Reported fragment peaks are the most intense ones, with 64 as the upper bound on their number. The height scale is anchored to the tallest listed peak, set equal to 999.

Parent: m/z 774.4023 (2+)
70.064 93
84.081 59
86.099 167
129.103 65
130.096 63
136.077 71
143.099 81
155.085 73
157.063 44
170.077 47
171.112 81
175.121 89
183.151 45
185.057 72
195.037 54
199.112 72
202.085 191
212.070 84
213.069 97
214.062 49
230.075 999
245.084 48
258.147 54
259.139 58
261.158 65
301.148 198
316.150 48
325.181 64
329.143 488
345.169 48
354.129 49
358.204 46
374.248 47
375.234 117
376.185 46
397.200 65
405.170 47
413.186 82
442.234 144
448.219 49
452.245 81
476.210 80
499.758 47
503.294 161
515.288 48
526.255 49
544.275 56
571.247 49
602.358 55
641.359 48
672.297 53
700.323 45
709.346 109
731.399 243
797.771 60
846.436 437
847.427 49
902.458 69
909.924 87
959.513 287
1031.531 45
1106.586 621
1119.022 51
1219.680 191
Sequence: DNVIFLDEVQSIR
Chance of being right: 99%
Next best: none close
PTMs: none
Theoretical neutral mass: 1546.7991 Da
Precursor mass error: -5.9 ppm
Explained intensity: 64%
Source protein: 5'-nucleotidase (410539, A0A7M7TF36)
Position in protein: 194-206
Observed mass: 1546.790 Da
Order not shown by the fragments: D1-N2, S11-I12
Peaks accounted for:
70.064 93 (?)
84.081 59 (?)
86.099 167 (immonium L/I)
129.103 65 (?)
130.096 63 (?)
136.077 71 (?)
143.099 81 (?)
155.085 73 (?)
157.063 44 (?)
170.077 47 (?)
171.112 81 (?)
175.121 89 (y1+)
183.151 45 (?)
185.057 72 (?)
195.037 54 (?)
199.112 72 (?)
202.085 191 (a2+)
212.070 84 (b2-H2O+)
213.069 97 (?)
214.062 49 (?)
230.075 999 (b2+)
245.084 48 (?)
258.147 54 (?)
259.139 58 (?)
261.158 65 (internal IF)
301.148 198 (a3+)
316.150 48 (?)
325.181 64 (?)
329.143 488 (b3+)
345.169 48 (?)
354.129 49 (?)
358.204 46 (y3-NH3+)
374.248 47 (internal IFL)
375.234 117 (y3+)
376.185 46 (internal FLD)
397.200 65 (?)
405.170 47 (?)
413.186 82 (?)
442.234 144 (b4+)
448.219 49 (?)
452.245 81 (?)
476.210 80 (?)
499.758 47 (?)
503.294 161 (y4+)
515.288 48 (?)
526.255 49 (?)
544.275 56 (?)
571.247 49 (?)
602.358 55 (y5+)
641.359 48 (?)
672.297 53 (?)
700.323 45 (?)
709.346 109 (?)
731.399 243 (y6+)
797.771 60 (?)
846.436 437 (y7+)
847.427 49 (y7+ M+1)
902.458 69 (?)
909.924 87 (?)
959.513 287 (y8+)
1031.531 45 (?)
1106.586 621 (y9+)
1119.022 51 (?)
1219.680 191 (y10+)

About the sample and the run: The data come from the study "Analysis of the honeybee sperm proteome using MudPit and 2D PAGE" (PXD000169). Taxonomy: Apis mellifera. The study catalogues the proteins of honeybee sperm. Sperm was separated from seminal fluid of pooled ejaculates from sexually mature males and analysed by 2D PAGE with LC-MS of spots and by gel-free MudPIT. Semen from mature males pooled, sperm pelleted by repeated centrifugation in Hayes solution; trypsin digestion; MudPIT: strong cation exchange then C18 reverse-phase HPLC on Agilent QTOF; 2D PAGE spots on C18 with Agilent ion trap. Sample conditions: material: sperm; time: adult male, 2-3 weeks after emergence; method: MudPIT, strong cation exchange then C18, Agilent QTOF. Proteolysis: trypsin.